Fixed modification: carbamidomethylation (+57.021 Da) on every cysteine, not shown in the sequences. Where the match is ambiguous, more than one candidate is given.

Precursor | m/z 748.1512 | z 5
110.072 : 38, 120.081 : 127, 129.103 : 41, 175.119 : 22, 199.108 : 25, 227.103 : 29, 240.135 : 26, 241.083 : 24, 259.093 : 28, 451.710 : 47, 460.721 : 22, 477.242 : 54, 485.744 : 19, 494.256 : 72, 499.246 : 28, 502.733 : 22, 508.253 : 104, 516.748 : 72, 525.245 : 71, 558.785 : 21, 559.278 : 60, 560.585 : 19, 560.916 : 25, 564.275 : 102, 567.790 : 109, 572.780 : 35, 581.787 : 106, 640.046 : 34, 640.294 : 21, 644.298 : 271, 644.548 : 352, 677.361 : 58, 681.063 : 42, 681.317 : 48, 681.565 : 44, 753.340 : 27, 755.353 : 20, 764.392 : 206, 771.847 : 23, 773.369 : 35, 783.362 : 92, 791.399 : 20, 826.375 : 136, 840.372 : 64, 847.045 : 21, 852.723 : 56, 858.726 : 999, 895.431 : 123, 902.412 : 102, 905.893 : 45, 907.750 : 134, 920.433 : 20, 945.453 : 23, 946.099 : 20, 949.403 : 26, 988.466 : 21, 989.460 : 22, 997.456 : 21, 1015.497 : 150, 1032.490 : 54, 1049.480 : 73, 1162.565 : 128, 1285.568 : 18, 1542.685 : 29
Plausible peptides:
* KEKEEEELFPESERPEMLSEQEHMSISGSSAR selected as M+1: high
PTMs: none | Calculated mass: 3734.7040 Da | Explained intensity: 64% | Backbone bonds with an ion: 14 of 31 | Neutral mass: 3735.720 Da (M+1 peak) | Order taken from the database: K1-E6, S12-L18, S19-E22, G28-A31
Fragment matches:
m/z 858.726: y23^3
m/z 764.392: y8
m/z 1015.497: b8
m/z 826.375: y22^3
m/z 907.750: y24^3
m/z 1162.565: b9
m/z 120.081: imm. F
m/z 895.431: y9
m/z 581.787: b9^2
m/z 508.253: b8^2
m/z 564.275: y6
m/z 902.412: b7
m/z 783.362: y21^3
m/z 516.748: y10^2
m/z 677.361: y7
m/z 477.242: y5
m/z 1032.490: y10
m/z 451.710: b7^2
m/z 110.072: imm. H
m/z 773.369: b6
m/z 572.780: b9-H2O^2
m/z 227.103: PE internal
m/z 499.246: b8-H2O^2
m/z 259.093: EE internal
m/z 753.340: y14^2
m/z 240.135: b2-H2O
m/z 199.108: PE-CO internal
m/z 241.083: EE-H2O internal
m/z 175.119: y1
m/z 988.466: y26^3
m/z 755.353: b6-H2O

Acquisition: The sample material stems from Homo sapiens. The sample was digested using trypsin. The technique used to fragment the peptides was HCD.